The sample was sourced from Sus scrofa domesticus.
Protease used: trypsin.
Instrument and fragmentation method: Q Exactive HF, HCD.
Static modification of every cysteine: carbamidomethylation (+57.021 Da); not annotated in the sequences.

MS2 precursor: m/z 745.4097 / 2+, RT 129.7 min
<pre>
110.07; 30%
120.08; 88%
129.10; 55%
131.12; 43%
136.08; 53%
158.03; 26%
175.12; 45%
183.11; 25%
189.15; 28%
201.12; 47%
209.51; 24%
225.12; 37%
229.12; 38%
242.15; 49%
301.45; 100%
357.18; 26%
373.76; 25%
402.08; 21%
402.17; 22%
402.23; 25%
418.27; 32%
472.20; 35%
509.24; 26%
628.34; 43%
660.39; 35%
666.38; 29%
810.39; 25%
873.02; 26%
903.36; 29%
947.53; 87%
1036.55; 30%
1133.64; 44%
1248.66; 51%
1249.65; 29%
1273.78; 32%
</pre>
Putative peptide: IQDSVSTVIEALSK (confidence 90%)
Mods: none; Molecular formula: C64H112N16O24; Calculated monoisotopic mass: 1488.8035 Da; Intensity explained: 31%; Bonds covered: 5 of 13; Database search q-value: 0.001; Stretches of unproven order: I1-Q2, S4-V5, S6-V8, I9-E10, A11-K14
Fragment annotation: 129.10 is y1-H2O, 225.12 is b2-NH3, 242.15 is b2, 357.18 is b3, 418.27 is y4, 660.39 is y6, 947.53 is y9, 1133.64 is y11, 1248.66 is y12